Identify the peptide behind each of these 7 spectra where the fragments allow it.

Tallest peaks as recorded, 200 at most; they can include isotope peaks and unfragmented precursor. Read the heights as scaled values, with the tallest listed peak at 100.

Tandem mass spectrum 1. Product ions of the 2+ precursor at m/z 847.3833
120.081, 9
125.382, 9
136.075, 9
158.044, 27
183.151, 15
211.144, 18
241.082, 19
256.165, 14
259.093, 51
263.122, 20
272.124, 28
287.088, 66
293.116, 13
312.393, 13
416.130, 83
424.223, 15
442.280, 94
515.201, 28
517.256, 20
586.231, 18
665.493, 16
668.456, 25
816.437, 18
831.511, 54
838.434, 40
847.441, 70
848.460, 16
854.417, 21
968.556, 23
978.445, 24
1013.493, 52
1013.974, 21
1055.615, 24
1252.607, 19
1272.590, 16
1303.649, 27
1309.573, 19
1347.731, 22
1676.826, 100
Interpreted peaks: none
Candidates, best first: none found
Observed mass: 1692.752 Da

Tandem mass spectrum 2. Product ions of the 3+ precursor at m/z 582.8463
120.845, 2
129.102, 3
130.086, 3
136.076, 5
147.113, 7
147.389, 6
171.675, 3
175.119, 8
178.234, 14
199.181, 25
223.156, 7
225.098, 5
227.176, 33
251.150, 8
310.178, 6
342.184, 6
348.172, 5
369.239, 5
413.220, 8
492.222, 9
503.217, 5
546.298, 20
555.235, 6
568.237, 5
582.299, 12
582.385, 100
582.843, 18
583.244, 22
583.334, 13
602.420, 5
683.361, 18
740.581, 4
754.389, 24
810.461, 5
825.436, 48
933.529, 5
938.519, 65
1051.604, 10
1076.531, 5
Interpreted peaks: none
Candidates, best first: unidentified
Observed mass: 1745.517 Da

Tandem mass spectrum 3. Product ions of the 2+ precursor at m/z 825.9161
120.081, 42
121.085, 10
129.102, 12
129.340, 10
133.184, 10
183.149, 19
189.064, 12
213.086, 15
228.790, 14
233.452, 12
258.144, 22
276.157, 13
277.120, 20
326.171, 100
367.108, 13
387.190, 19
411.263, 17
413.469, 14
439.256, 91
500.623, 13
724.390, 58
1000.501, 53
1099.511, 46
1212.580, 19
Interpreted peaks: none
Candidates, best first: no confident match
Observed mass: 1649.818 Da

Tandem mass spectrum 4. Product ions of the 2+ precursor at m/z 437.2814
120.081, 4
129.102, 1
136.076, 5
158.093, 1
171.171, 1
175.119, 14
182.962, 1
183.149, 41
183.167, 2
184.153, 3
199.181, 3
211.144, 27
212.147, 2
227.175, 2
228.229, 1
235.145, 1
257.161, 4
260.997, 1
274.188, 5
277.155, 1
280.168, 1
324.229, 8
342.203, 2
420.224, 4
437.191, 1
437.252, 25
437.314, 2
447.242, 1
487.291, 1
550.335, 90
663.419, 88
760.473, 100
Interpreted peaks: 175.119 is y1 +R, 274.188 is y2 +V, 550.335 is y4 +LY, 663.419 is y5 +L, 760.473 is y6 +P, 211.144 is b2 +LP, 324.229 is b3 +L, 158.093 is y1-NH3, 257.161 is y2-NH3, 420.224 is y3-NH3, 183.149 is a2, 199.181 is int. LL-CO, 227.175 is int. LL, 277.155 is int. LY, 487.291 is int. PLLY, 136.076 is imm Y, 184.153 is a2 isotope, 212.147 is b2 isotope
Candidates, best first:
1. LPLLYVR, 0.90
Modified residues: none | Calculated mass: 872.5484 Da | Mass error: -0.1 ppm | Species: Trichoplusia ni | Observed mass: 872.548 Da

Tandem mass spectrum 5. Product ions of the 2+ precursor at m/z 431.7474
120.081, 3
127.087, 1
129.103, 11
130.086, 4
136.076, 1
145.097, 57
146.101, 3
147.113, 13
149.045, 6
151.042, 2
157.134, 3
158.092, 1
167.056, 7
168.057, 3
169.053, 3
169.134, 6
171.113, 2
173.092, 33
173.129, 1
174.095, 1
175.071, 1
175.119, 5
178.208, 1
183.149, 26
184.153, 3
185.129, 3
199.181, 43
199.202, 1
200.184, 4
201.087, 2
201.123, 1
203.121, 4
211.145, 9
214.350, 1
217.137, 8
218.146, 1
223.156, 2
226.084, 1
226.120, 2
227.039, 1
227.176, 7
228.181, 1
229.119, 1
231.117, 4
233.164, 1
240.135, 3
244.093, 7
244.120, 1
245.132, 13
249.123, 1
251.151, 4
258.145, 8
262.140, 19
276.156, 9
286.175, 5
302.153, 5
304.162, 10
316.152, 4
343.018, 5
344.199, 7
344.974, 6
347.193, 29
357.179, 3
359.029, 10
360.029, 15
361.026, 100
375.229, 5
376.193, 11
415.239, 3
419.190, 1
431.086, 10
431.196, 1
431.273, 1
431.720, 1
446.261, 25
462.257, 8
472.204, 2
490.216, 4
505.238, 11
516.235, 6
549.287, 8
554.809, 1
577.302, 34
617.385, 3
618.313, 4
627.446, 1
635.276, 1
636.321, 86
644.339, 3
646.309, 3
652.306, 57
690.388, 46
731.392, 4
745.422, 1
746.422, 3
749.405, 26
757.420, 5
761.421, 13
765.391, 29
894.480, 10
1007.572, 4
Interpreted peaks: 147.113 is y1 +K, 262.140 is y2 +D, 462.257 is y4 +SL, 549.287 is y5 +S, 636.321 is y6 +S, 749.405 is y7 +L, 227.176 is b2 +LL, 129.103 is y1-H2O, 130.086 is y1-NH3, 618.313 is y6-H2O, 731.392 is y7-H2O, 199.181 is a2, 316.152 is int. SLD, 200.184 is a2 isotope, 228.181 is b2 isotope
Candidates, best first:
1. LLSSSLDK, 0.99
Modified residues: none | Calculated mass: 861.4807 Da | Mass error: -0.6 ppm | Observed mass: 861.480 Da

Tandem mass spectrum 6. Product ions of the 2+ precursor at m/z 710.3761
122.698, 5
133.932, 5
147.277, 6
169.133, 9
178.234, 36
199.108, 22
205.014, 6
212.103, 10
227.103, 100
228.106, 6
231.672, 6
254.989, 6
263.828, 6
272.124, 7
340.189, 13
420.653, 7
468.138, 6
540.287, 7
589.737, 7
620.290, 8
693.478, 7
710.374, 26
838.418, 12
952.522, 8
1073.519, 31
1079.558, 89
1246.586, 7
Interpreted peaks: none
Candidates, best first: not identified
Observed mass: 1418.738 Da

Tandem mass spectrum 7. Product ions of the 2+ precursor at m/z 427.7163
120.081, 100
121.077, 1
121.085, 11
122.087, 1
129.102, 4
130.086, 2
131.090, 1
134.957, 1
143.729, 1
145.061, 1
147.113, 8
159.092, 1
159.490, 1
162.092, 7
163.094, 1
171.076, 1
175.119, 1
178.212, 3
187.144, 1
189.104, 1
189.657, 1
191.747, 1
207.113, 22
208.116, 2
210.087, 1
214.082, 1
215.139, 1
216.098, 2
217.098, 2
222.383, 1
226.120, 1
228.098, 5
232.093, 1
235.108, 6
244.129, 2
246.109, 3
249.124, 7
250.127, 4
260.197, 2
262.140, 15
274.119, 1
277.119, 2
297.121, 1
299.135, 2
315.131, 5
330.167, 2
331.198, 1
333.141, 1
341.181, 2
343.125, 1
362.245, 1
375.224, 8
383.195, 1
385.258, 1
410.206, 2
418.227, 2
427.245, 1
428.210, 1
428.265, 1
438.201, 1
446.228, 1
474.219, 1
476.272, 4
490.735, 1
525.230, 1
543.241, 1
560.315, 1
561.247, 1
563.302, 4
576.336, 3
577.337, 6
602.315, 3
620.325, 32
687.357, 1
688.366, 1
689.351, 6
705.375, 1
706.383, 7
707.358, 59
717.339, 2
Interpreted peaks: 147.113 is y1 +K, 262.140 is y2 +D, 375.224 is y3 +L, 476.272 is y4 +T, 563.302 is y5 +S, 620.325 is y6 +G, 707.358 is y7 +S, 235.108 is b2 +FS, 129.102 is y1-H2O, 130.086 is y1-NH3, 244.129 is y2-H2O, 602.315 is y6-H2O, 689.351 is y7-H2O, 217.098 is b2-H2O, 274.119 is b3-H2O, 207.113 is a2, 145.061 is int. SG, 187.144 is int. TL-CO, 214.082 is int. SGS-H2O, 215.139 is int. TL, 228.098 is int. GST-H2O, 232.093 is int. SGS, 246.109 is int. GST, 330.167 is int. TLD, 333.141 is int. SGST, 120.081 is imm F, 121.085 is imm F isotope, 122.087 is imm F 2nd isotope, 131.090 is y1-NH3 isotope, 208.116 is a2 isotope
Candidates, best first:
1. FSGSTLDK, 0.99
Modified residues: none | Calculated mass: 853.4181 Da | Mass error: -0.1 ppm | Observed mass: 853.418 Da

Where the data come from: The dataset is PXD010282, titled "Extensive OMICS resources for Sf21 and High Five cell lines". Organisms in this study: Spodoptera frugiperda and Trichoplusia ni. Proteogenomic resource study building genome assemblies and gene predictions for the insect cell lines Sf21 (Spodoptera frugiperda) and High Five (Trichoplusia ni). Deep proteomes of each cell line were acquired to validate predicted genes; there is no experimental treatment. Digested with trypsin. Fragments with a clear isotope pattern were recalculated as singly charged ions.